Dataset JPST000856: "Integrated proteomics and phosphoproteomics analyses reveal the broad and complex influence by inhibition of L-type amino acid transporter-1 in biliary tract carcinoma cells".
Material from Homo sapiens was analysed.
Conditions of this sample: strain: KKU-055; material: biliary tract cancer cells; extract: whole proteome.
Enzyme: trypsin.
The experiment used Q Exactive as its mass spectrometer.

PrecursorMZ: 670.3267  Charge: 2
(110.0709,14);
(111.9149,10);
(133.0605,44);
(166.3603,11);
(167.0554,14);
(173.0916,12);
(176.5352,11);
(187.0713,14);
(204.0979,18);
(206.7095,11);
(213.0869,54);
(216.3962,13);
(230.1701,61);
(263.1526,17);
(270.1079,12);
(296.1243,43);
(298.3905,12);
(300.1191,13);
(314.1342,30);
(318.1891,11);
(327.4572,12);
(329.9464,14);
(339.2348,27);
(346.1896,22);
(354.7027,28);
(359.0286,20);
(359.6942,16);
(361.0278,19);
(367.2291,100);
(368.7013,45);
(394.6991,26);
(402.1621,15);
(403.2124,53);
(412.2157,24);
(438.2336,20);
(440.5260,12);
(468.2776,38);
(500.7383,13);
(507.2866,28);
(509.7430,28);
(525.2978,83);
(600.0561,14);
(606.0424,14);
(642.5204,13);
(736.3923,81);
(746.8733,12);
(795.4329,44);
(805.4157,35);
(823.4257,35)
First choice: (+229.16)-HTGPNSPDTAN
Confidence: very high, 99%
Not ruled out: -
Mods: a TMT 6/10/11-plex tag on the N-terminus; Calculated mass: 1338.6367 Da; Precursor mass error: +1.6 ppm; Bonds covered: 7 of 10; Measured neutral mass: 1338.639 Da; Peptide ends: one end was not made by the enzyme; Order not shown by the fragments: P4-N5, P7-T9
Fragment assignments: 110.0709 is imm H, 133.0605 is y1, 173.0916 is internal TA, 187.0713 is y2-NH3, 204.0979 is y2, 213.0869 is internal PD, 230.1701 is cleaved tag, 296.1243 is internal PDT-H2O, 300.1191 is internal SPD, 314.1342 is internal PDT, 339.2348 is a1, 359.6942 is b5-H2O^2, 367.2291 is b1, 368.7013 is b5^2, 402.1621 is y4-H2O, 403.2124 is b6-H2O^2, 412.2157 is b6^2, 468.2776 is b2, 507.2866 is b3-H2O, 509.7430 is b8-NH3^2, 525.2978 is b3, 736.3923 is b5, 795.4329 is a6, 805.4157 is b6-H2O, 823.4257 is b6